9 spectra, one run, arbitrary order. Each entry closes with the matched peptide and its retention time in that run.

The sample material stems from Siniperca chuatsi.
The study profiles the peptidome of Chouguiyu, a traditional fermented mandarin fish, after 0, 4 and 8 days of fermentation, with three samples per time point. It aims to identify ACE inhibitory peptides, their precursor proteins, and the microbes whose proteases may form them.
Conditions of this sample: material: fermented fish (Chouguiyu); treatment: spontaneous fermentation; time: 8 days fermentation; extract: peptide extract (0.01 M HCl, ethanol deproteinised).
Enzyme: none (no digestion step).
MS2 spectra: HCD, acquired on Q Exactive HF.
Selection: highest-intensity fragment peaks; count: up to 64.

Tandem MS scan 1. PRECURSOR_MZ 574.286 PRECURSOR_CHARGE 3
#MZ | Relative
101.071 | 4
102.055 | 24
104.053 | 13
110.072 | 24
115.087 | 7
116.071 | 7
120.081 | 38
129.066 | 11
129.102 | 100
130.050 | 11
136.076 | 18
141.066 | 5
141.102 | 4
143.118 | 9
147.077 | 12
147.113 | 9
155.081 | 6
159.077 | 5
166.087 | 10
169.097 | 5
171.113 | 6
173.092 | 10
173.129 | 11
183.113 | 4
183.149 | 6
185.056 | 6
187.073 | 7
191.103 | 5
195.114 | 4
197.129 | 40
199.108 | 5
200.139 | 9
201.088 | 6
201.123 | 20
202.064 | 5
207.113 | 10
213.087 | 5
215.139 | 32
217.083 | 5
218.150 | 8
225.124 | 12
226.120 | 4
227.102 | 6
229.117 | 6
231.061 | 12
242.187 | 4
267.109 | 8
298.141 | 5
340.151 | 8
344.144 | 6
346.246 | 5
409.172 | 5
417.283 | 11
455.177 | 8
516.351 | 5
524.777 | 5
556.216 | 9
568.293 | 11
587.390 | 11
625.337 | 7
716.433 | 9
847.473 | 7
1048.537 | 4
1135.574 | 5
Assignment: EIDDLSSNMEAVAKAK, confident, 99%
Marked peaks: 147.113 y1 +K, 218.150 y2 +A, 346.246 y3 +K, 417.283 y4 +A, 516.351 y5 +V, 587.390 y6 +A, 716.433 y7 +E, 847.473 y8 +M, 524.777 y10^2+ +SN, 1135.574 y11 +S, 568.293 y11^2+, 129.102 y1-H2O, 200.139 y2-H2O, 201.123 y2-NH3, 225.124 b2-H2O, 340.151 b3-H2O, 455.177 b4-H2O, 102.055 a1, 215.139 a2, 344.144 internal IDD, 104.053 immonium M
Retention time: 42.1 min

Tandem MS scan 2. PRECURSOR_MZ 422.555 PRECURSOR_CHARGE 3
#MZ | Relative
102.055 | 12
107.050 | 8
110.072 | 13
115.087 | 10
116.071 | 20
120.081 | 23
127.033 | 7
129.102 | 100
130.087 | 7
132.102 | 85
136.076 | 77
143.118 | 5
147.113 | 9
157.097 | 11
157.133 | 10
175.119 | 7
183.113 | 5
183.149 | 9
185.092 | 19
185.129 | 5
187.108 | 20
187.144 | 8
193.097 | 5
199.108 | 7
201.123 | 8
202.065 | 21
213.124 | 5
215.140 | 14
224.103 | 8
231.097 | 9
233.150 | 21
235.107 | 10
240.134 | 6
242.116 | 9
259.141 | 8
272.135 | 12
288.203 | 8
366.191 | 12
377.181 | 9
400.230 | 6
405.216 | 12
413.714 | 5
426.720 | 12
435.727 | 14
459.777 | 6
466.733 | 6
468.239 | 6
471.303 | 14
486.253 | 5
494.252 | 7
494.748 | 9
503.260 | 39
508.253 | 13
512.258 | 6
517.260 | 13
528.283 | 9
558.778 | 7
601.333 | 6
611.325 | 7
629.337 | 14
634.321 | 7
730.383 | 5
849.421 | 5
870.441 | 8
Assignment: RDKQTPSGYTL, confident, 99%
Marked peaks: 132.102 y1 +L, 233.150 y2 +T, 272.135 b2 +RD, 400.230 b3 +K, 528.283 b4 +Q, 629.337 b5 +T, 870.441 b8 +PSG, 435.727 b8^2+, 517.260 b9^2+ +Y, 215.140 y2-H2O, 611.325 b5-H2O, 426.720 b8-H2O^2+, 508.253 b9-H2O^2+, 558.778 b10-H2O^2+, 224.103 internal PSG-H2O, 242.116 internal PSG, 136.076 immonium Y
Retention time: 20.5 min

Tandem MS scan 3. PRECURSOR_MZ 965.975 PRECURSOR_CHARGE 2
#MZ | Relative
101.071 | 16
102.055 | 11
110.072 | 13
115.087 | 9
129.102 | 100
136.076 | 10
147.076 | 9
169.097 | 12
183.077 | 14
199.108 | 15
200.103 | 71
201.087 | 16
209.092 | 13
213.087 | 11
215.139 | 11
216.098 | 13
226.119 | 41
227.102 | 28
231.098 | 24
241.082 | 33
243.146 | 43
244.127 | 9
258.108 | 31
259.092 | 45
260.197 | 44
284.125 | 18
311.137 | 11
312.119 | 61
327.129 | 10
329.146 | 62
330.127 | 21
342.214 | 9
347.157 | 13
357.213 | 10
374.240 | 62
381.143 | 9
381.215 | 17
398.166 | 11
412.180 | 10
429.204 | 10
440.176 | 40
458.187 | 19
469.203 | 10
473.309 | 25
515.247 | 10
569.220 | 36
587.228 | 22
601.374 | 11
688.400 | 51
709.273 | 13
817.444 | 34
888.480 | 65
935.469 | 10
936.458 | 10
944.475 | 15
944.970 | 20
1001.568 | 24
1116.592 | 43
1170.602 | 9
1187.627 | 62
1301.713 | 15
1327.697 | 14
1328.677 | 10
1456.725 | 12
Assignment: EEAEERADIAESQVNKL, confident, 99%
Marked peaks: 260.197 y2 +KL, 374.240 y3 +N, 473.309 y4 +V, 601.374 y5 +Q, 688.400 y6 +S, 817.444 y7 +E, 888.480 y8 +A, 1001.568 y9 +I, 1116.592 y10 +D, 1187.627 y11 +A, 259.092 b2 +EE, 330.127 b3 +A, 357.213 y3-NH3, 1170.602 y11-NH3, 241.082 b2-H2O, 312.119 b3-H2O, 102.055 a1, 231.098 a2, 183.077 internal EA-H2O, 201.087 internal EA, 216.098 internal SQ, 243.146 internal NK, 342.214 internal VNK, 101.071 immonium Q
Retention time: 45.3 min

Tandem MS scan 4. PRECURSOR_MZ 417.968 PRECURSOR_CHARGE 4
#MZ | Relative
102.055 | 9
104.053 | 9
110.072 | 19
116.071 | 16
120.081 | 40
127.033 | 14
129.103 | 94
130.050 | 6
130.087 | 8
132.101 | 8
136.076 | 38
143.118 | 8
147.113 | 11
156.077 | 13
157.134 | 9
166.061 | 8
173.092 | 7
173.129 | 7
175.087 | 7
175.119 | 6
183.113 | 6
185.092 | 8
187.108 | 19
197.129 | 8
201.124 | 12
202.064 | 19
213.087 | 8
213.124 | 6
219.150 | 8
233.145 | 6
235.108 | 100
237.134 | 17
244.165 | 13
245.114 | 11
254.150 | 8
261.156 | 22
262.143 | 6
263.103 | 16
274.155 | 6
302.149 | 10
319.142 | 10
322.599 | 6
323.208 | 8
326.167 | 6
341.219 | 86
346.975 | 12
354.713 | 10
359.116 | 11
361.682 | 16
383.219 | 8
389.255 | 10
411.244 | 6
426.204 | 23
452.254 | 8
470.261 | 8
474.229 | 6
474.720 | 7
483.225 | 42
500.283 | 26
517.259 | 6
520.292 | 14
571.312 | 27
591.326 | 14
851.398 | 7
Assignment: HRLDEAENLAMKGGK, confident, 99%
Marked peaks: 147.113 y1 +K, 261.156 y3 +GG, 389.255 y4 +K, 520.292 y5 +M, 591.326 y6 +A, 326.167 b5^2+, 361.682 b6^2+ +A, 851.398 b7 +E, 426.204 b7^2+, 483.225 b8^2+ +N, 129.103 y1-H2O, 130.087 y1-NH3, 187.108 y2-NH3, 102.055 immonium E, 104.053 immonium M, 110.072 immonium H
Retention time: 21.5 min

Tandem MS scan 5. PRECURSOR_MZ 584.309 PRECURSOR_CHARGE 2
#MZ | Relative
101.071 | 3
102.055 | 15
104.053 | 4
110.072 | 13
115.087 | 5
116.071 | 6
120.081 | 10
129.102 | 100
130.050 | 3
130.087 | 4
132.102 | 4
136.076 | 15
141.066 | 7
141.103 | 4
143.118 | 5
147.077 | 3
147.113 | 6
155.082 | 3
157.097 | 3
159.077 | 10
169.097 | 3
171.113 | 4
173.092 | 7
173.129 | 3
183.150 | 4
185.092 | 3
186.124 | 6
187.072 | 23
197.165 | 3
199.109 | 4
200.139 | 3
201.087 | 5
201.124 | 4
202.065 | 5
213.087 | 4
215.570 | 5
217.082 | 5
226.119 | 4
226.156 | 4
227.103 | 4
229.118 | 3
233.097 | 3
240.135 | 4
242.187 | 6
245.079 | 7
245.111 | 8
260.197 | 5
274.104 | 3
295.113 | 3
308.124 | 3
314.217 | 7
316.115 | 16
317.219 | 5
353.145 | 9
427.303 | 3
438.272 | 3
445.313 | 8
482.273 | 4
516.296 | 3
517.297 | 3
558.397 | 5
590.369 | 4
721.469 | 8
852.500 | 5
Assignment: ADEMYLKGKL, confident, 99%
Marked peaks: 132.102 y1 +L, 260.197 y2 +K, 317.219 y3 +G, 445.313 y4 +K, 558.397 y5 +L, 721.469 y6 +Y, 852.500 y7 +M, 187.072 b2 +AD, 316.115 b3 +E, 242.187 y2-H2O, 427.303 y4-H2O, 482.273 y8-H2O^2+, 159.077 a2, 314.217 internal KGK, 102.055 immonium E, 104.053 immonium M, 136.076 immonium Y
Retention time: 33.2 min

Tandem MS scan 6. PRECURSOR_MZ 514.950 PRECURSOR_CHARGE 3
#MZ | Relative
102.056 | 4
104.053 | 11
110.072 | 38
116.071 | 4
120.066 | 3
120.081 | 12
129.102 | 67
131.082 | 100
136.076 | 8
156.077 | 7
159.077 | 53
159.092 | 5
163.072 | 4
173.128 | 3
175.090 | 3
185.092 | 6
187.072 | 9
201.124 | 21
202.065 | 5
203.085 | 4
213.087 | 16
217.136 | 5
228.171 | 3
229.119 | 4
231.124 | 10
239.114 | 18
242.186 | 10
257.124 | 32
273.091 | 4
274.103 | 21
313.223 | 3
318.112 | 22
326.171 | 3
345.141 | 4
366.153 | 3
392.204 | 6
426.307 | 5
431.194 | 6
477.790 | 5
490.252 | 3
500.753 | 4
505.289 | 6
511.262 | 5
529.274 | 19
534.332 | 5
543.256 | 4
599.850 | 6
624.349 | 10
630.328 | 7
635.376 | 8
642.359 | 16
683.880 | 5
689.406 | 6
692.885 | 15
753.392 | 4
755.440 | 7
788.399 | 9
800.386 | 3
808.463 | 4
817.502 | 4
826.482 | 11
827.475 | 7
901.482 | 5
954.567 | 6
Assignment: SADAMLKALLGSKHT, confident, 99%
Marked peaks: 120.066 y1 +T, 257.124 y2 +H, 529.274 y5 +GSK, 642.359 y6 +L, 755.440 y7 +L, 826.482 y8 +A, 954.567 y9 +K, 477.790 y9^2+, 534.332 y10^2+ +L, 599.850 y11^2+ +M, 635.376 y12^2+ +A, 692.885 y13^2+ +D, 159.077 b2 +SA, 274.103 b3 +D, 345.141 b4 +A, 788.399 b8, 901.482 b9 +L, 102.056 y1-H2O, 239.114 y2-H2O, 511.262 y5-H2O, 624.349 y6-H2O, 808.463 y8-H2O, 683.880 y13-H2O^2+, 131.082 a2, 175.090 internal AM-CO, 187.072 internal AD, 203.085 internal AM, 242.186 internal LK, 313.223 internal LKA, 318.112 internal DAM, 426.307 internal LKAL, 431.194 internal DAML, 104.053 immonium M, 110.072 immonium H
Retention time: 50.8 min

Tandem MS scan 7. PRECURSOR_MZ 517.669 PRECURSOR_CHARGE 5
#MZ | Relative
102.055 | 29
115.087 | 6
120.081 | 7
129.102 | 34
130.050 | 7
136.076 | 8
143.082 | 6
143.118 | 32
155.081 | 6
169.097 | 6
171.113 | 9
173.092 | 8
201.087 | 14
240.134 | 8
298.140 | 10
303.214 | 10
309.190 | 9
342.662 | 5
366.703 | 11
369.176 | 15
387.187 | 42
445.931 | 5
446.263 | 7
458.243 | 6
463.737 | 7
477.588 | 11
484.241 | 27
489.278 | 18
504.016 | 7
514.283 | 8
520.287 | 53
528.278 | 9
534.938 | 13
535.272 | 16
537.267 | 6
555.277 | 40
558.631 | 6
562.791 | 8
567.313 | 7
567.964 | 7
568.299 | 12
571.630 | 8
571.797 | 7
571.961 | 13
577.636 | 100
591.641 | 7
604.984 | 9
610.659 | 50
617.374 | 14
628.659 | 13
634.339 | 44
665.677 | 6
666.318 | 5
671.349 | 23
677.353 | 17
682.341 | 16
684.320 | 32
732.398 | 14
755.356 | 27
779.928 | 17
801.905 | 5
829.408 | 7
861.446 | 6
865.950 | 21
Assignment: KEEPAEAVGDWRKNIEDKADRK, confident, 99%
Marked peaks: 303.214 y2 +RK, 489.278 y4 +AD, 617.374 y5 +K, 309.190 y5^2+, 732.398 y6 +D, 366.703 y6^2+, 861.446 y7 +E, 779.928 y12^2+, 520.287 y12^3+, 558.631 y13^3+ +D, 865.950 y14^2+ +G, 577.636 y14^3+, 610.659 y15^3+ +V, 634.339 y16^3+ +A, 677.353 y17^3+ +E, 387.187 b3 +KEE, 484.241 b4 +P, 555.277 b5 +A, 684.320 b6 +E, 342.662 b6^2+, 755.356 b7 +A, 129.102 y1-H2O, 240.134 b2-H2O, 369.176 b3-H2O, 537.267 b5-H2O, 143.118 internal AV-CO, 169.097 internal PA, 171.113 internal AV, 173.092 internal AE-CO, 201.087 internal AE, 298.140 internal EPA, 102.055 immonium E
Retention time: 33.0 min

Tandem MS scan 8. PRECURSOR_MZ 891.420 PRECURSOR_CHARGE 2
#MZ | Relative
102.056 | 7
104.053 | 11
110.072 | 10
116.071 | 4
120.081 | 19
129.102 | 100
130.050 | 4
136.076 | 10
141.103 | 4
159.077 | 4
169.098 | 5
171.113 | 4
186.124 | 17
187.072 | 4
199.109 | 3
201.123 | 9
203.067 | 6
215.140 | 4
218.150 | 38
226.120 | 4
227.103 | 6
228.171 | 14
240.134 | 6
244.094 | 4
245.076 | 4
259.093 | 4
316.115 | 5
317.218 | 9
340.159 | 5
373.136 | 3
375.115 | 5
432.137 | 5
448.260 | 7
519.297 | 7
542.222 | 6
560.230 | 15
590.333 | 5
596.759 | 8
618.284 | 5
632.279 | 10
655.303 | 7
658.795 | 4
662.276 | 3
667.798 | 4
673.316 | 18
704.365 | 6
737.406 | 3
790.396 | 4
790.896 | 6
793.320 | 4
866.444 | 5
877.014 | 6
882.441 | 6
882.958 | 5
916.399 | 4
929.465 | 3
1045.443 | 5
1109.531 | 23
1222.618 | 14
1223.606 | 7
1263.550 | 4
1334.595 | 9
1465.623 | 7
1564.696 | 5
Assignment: SDGDGKIGADEFAAMVKA, fairly confident, 90%
Marked peaks: 218.150 y2 +KA, 317.218 y3 +V, 448.260 y4 +M, 519.297 y5 +A, 590.333 y6 +A, 737.406 y7 +F, 866.444 y8 +E, 1109.531 y11 +GAD, 1222.618 y12 +I, 704.365 y14^2+ +GK, 790.396 y16^2+ +GD, 203.067 b2 +SD, 375.115 b4 +GD, 432.137 b5 +G, 560.230 b6 +K, 673.316 b7 +I, 916.399 b10 +GAD, 1045.443 b11 +E, 596.759 b12^2+ +F, 1263.550 b13 +A, 632.279 b13^2+, 1334.595 b14 +A, 667.798 b14^2+, 1465.623 b15 +M, 1564.696 b16 +V, 201.123 y2-NH3, 542.222 b6-H2O, 655.303 b7-H2O, 658.795 b14-H2O^2+, 159.077 internal AD-CO, 171.113 internal IG, 186.124 internal GK, 187.072 internal AD, 228.171 internal VK, 244.094 internal GAD, 245.076 internal DE, 316.115 internal ADE, 373.136 internal GADE, 102.056 immonium E, 104.053 immonium M, 120.081 immonium F, 790.896 y16^2+ 13C
Retention time: 49.9 min

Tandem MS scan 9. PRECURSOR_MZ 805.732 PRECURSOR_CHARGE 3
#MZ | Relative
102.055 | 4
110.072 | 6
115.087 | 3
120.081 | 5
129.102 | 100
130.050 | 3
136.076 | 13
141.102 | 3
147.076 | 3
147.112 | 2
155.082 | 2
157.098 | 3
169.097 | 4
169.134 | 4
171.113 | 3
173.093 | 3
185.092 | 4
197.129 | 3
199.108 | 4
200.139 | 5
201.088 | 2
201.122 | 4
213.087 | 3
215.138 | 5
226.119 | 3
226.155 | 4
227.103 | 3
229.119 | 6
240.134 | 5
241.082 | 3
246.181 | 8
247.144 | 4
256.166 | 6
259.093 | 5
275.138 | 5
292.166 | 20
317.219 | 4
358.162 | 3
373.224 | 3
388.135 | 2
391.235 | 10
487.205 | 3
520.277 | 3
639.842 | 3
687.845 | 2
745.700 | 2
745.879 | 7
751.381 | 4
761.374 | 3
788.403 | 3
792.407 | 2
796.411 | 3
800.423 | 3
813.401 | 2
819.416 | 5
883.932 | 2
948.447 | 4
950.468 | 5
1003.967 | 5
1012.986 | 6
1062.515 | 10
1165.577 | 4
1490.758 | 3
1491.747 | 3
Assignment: YKVEEEFPDLSKHNNHMAKV, confident, 99%
Marked peaks: 246.181 y2 +KV, 317.219 y3 +A, 813.401 y7, 950.468 y8 +H, 639.842 y11^2+ +LSK, 1490.758 y13 +PD, 745.879 y13^2+, 819.416 y14^2+ +F, 883.932 y15^2+ +E, 1012.986 y17^2+ +EE, 1062.515 y18^2+ +V, 751.381 y19^3+ +K, 292.166 b2 +YK, 391.235 b3 +V, 520.277 b4 +E, 1003.967 y17-H2O^2+, 275.138 b2-NH3, 373.224 b3-H2O, 358.162 internal VEE, 388.135 internal EEE, 487.205 internal VEEE, 102.055 immonium E, 110.072 immonium H, 120.081 immonium F, 136.076 immonium Y
Retention time: 34.1 min